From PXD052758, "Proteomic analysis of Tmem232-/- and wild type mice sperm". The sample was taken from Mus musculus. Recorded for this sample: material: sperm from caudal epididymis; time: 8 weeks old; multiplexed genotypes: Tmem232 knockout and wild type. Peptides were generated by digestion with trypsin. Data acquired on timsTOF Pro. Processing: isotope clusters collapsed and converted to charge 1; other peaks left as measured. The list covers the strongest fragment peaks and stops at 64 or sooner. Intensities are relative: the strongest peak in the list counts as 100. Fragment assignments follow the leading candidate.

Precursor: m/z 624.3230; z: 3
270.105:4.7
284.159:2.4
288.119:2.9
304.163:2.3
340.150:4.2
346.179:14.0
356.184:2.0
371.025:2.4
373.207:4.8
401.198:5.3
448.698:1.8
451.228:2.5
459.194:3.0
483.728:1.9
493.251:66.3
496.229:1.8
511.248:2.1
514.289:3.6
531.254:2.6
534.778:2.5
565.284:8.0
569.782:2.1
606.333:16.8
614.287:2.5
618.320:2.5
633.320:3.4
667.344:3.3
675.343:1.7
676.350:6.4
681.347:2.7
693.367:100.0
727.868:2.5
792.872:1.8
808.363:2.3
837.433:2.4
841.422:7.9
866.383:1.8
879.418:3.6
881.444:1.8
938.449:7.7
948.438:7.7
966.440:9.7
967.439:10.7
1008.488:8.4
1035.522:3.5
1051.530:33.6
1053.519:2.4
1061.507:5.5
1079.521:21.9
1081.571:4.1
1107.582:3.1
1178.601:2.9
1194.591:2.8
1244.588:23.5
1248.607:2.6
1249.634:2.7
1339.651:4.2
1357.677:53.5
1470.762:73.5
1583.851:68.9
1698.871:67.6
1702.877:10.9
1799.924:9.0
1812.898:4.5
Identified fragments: y3 = 346.179; y4 = 493.251; y5 = 606.333; y6 = 693.367; y10^2 = 565.284; y11 = 1244.588; y12 = 1357.677; y13 = 1470.762; y14 = 1583.851; y15 = 1698.871; y16 = 1799.924; b3 = 288.119; b4 = 401.198; b5 = 514.289; b8 = 879.418; b9 = 966.440; b10 = 1079.521; b11 = 1178.601; y6-NH3 = 676.350; y11-NH3^2 = 614.287; y12-H2O = 1339.651; y15-NH3^2 = 841.422; b3-H2O = 270.105; b9-H2O = 948.438; b10-H2O = 1061.507; a4 = 373.207; a9 = 938.449; a10 = 1051.530; p-H2O^3 = 618.320; b9 iso1 = 967.439
Likeliest peptide: ATDLLLDDSLVSLFGNR with a sodium ion in place of a proton (+21.982 Da) (unlocalised) (90%)